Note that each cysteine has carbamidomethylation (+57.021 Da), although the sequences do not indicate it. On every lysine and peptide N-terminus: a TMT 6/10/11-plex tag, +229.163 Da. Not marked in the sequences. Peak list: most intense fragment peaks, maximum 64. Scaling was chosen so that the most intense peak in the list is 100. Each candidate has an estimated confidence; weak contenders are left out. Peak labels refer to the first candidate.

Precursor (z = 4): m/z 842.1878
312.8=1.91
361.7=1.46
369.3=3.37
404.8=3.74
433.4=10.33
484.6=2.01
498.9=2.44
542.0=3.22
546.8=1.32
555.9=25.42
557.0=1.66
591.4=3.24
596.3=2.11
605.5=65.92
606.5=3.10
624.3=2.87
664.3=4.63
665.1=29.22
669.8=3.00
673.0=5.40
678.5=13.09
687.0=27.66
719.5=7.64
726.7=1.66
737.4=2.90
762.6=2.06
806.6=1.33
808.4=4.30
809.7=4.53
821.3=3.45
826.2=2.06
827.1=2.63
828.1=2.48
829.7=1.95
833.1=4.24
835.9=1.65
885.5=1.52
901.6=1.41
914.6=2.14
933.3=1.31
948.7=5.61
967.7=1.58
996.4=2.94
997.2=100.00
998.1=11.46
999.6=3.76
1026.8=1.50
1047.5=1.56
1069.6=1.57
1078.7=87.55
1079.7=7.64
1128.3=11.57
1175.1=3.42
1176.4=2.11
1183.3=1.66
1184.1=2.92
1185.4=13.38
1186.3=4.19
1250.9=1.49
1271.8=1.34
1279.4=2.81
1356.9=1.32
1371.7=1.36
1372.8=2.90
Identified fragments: b5++ 369.3, b6++ 404.8, b7++ 433.4, b8++ 498.9, b9++ 555.9, b10++ 605.5, b4 624.3, y14+++ 665.1, b11++ 687.0, b5 737.4, b6 808.4, y21+++ 914.6, y13++ 948.7, b8 996.4, y14++ 997.2, y15++ 1078.7, y16++ 1128.3, y17++ 1185.4, b11 1372.8
Peptide: GHTVLAGMNVYPPEFENIKEEYNVR picked at isotope +1
Assignment confidence: 70%
Alternative assignments: GHTVLAGMNVYPPEFENIKEEYN(+0.98)VR (prob. 10%); something else (prob. 20%)
Protein: Protein disulfide-isomerase A5 (Pdia5, Q5I0H9)
Residues: 199-223
Protein's organism: Rattus norvegicus
Observed mass: 3364.722 Da (M+1 peak)

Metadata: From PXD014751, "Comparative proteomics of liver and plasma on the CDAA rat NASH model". Sample from Rattus norvegicus. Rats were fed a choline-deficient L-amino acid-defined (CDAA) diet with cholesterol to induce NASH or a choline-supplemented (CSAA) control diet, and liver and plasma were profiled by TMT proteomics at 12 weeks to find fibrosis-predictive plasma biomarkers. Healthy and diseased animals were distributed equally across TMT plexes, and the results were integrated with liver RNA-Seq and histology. Sample conditions: strain: Han Wistar (RjHan:WI); time: 12 weeks on diet; diet: CDAA and CSAA animals mixed in one TMT plex. Cleavage enzyme: trypsin. Fragmentation was carried out by CID, with Orbitrap Fusion Lumos as the instrument. Fragment masses are of low resolution, good to about 0.5 m/z.